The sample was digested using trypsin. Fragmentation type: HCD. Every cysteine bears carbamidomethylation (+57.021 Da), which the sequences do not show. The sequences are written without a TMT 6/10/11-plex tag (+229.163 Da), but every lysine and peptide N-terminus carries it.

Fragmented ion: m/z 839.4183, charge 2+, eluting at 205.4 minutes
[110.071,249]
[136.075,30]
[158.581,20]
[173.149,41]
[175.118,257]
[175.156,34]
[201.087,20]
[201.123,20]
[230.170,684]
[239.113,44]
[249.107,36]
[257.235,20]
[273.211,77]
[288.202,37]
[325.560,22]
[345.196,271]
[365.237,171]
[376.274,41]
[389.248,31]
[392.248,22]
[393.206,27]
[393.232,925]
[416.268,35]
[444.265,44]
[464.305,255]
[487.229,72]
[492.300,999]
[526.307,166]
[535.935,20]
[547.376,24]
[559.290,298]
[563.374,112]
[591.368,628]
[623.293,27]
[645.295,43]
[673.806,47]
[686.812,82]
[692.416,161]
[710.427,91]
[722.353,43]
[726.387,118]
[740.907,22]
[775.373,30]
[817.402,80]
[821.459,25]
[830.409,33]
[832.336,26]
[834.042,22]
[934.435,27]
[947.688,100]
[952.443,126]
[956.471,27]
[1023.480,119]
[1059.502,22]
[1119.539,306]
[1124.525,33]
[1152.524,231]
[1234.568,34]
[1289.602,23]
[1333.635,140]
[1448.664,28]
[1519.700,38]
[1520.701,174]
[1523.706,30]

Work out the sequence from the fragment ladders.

For precursor m/z 839.4183 and charge 2+: neutral mass 1676.822 Da.

Take water plus a proton (19.018) as the start and read the y series from the C-terminus:
y1 175.118: +156.100 = R
y2 288.202: +113.084 = L/I
y3 389.248: +101.046 = T
y4 526.307: +137.059 = H
y6 726.387: +200.080 = possibly A + E
y8 956.471: +230.084 = possibly E + T
y9 1119.539: +163.068 = Y
y10 1234.568: +115.029 = D
y11 1333.635: +99.067 = V
Intact peptide (MH+) less the final y ion: 344.19 = D with the terminal +229.16

b series (read from the N-terminus; start 1.007, a proton):
b1 345.196: +344.189 = D with the terminal +229.16
b2 444.265: +99.069 = V
b3 559.290: +115.025 = D
b4 722.353: +163.063 = Y
b6 952.443: +230.090 = possibly E + T, or M + V
b7 1023.480: +71.037 = A
b8 1152.524: +129.044 = E

Result: DVDY(230.090 Da)AEHTLR, incomplete where a mass is shown. L = Leu or Ile.

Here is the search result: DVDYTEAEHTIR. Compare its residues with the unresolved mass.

- TE: calculated 230.090, observed 230.090
The peptide's calculated mass is 1676.821 Da.

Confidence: very high, 99%
Fragment annotation:
y1: 175.12
y2: 288.20
y3: 389.25
y4: 526.31
y6: 726.39
y8: 956.47
y9: 1119.54
y10: 1234.57
y11: 1333.64
b1: 345.20
b2: 444.27
b3: 559.29
b4: 722.35
b6: 952.44
b7: 1023.48
b8: 1152.52
b9^2: 645.30
b6-H2O: 934.44
b10-H2O^2: 686.81
a2: 416.27
a8: 1124.53
parent-H2O^2: 830.41
immonium H: 110.07
immonium Y: 136.08
whole tag: 230.17